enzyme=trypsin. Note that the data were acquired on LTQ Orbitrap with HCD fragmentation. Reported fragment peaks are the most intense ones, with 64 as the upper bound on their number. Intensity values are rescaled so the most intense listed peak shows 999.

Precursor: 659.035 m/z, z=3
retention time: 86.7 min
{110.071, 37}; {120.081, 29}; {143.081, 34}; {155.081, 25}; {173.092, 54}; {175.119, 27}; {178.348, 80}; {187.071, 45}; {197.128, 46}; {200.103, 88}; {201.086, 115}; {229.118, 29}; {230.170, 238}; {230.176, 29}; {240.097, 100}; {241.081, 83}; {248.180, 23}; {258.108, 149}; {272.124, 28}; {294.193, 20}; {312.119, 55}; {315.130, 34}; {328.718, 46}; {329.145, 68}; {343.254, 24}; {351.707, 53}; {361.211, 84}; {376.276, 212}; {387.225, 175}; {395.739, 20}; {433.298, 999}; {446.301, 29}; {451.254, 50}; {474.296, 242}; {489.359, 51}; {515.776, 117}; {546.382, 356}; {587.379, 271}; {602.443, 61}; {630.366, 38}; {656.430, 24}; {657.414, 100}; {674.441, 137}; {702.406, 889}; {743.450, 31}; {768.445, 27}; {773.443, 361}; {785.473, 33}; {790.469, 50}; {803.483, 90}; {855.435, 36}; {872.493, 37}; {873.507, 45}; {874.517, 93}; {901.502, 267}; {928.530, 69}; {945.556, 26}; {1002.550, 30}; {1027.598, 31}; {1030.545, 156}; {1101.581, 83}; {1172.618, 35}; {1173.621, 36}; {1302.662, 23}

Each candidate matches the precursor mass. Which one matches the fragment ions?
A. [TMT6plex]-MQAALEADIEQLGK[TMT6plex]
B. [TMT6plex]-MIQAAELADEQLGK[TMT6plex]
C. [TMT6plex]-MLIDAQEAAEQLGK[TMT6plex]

The answer is [TMT6plex]-MLIDAQEAAEQLGK[TMT6plex], option C. Matches (b and y ions) = 7 for A, 8 for B and 16 for C.

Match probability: 0.99
Annotation:
m/z 433.298: y(2)
m/z 702.406: b(4)
m/z 773.443: b(5)
m/z 546.382: y(3)
m/z 587.379: b(3)
m/z 901.502: b(6)
m/z 474.296: b(2)
m/z 230.170: cleaved tag
m/z 376.276: y(1)
m/z 1030.545: b(7)
m/z 258.108: QE internal
m/z 674.441: y(4)
m/z 201.086: EA internal
m/z 240.097: QE-H2O internal
m/z 657.414: y(4)-NH3
m/z 874.517: y(6)
m/z 803.483: y(5)
m/z 200.103: AQ internal
m/z 361.211: b(1)
m/z 1101.581: b(8)
m/z 928.530: y(7)-NH3
m/z 329.145: AQE internal
m/z 173.092: EA-CO internal
m/z 873.507: a(6)
m/z 187.071: DA internal
m/z 1173.621: b(9) isotope
m/z 1172.618: b(9)
m/z 315.130: DAQ internal
m/z 143.081: AA internal
m/z 785.473: y(5)-H2O
m/z 1002.550: a(7)
m/z 229.118: ID internal
m/z 446.301: a(2)
m/z 272.124: EAA internal
m/z 945.556: y(7)
m/z 656.430: y(4)-H2O